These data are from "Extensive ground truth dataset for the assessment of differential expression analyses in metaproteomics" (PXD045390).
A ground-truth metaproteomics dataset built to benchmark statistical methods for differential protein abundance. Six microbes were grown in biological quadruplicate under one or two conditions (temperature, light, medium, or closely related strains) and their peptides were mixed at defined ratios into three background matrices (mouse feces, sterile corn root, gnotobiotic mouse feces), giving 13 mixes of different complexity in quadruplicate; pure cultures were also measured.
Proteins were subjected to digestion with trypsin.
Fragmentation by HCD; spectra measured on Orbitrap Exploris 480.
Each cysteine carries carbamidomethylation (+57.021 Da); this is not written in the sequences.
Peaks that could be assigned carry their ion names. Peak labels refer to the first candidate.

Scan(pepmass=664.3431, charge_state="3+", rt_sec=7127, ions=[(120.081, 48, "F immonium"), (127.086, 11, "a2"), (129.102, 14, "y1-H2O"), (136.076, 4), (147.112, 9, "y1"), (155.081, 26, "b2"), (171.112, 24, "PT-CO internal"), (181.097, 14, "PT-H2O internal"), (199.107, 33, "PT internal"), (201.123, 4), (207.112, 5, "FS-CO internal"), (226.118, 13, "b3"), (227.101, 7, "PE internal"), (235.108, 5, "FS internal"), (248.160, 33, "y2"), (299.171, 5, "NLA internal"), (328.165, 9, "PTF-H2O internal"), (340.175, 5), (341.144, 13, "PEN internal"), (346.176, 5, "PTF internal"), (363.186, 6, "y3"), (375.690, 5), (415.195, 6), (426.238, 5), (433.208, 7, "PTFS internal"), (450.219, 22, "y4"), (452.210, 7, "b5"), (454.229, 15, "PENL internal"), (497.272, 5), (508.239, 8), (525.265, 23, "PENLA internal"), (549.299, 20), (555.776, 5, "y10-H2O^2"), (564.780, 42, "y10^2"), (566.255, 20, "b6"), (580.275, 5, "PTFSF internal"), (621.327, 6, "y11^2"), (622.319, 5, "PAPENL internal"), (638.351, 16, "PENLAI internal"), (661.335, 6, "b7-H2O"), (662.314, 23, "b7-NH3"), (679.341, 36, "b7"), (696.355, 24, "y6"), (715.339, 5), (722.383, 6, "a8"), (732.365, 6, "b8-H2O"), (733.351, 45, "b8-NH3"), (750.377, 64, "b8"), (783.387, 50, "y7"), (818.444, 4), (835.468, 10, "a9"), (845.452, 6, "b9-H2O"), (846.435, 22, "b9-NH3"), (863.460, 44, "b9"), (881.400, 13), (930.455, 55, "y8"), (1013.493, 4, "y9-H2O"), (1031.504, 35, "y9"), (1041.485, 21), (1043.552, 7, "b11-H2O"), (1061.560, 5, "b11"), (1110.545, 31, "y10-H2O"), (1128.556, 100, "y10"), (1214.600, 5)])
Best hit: GPAPENLAIPTFSFVSDTK (near certain)
Modified residues: none; Chemical formula: C91H139N21O29; Explained intensity: 90%; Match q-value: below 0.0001; Measured neutral mass: 1990.007 Da; Stretches of unproven order: G1-P2, P4-E5, F14-V15